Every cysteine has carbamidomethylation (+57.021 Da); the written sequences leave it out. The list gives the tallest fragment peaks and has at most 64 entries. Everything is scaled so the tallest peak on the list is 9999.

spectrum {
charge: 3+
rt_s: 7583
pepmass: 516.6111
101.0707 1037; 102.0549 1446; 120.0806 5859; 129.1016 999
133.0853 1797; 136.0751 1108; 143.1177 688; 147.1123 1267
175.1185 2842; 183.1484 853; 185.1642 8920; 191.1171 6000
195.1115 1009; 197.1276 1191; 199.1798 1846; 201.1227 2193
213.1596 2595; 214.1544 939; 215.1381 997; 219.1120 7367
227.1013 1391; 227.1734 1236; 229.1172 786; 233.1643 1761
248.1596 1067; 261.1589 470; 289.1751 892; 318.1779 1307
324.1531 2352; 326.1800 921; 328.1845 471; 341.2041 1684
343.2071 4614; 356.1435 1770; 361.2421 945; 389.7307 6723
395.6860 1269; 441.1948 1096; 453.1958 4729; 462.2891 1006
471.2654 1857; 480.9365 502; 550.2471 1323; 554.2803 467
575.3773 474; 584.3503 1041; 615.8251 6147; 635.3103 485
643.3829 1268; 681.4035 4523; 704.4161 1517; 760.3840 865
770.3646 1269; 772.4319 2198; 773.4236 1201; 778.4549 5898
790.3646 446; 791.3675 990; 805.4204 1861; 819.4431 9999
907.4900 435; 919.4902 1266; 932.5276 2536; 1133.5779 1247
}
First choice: AFVPPEEPPLQPAR
Confidence: 0.99
Formula: C72H110N18O20
Calculated monoisotopic mass: 1546.8144 Da
Mass error: -1.9 ppm
Matched intensity: 54%
Protein match: Ribosome biogenesis protein BOP1 (BOP1, Q14137)
Precursor neutral mass: 1546.811 Da
Stretches of unproven order: A1-F2, P4-E6, P12-A13
Peak annotations: 101.0707 (Q immonium), 102.0549 (E immonium), 120.0806 (F immonium), 175.1185 (y_1), 191.1171 (a_2), 195.1115 (int(PP)), 197.1276 (int(VP)), 219.1120 (b_2), 227.1013 (int(PE)), 318.1779 (b_3), 324.1531 (int(PPE)), 326.1800 (y_3-NH3), 341.2041 (y_6^2+), 343.2071 (y_3), 356.1435 (int(PEE)), 389.7307 (y_7^2+), 453.1958 (int(PPEE)), 471.2654 (y_4), 550.2471 (int(PPEEP)), 584.3503 (y_5), 615.8251 (y_11^2+), 681.4035 (y_6), 770.3646 (b_7), 778.4549 (y_7), 907.4900 (y_8)

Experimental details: Origin (species): Homo sapiens. Sample details: material: colorectal tissue, microdissected cells (FFPE); clinical group: cancer. Ions fragmented via HCD.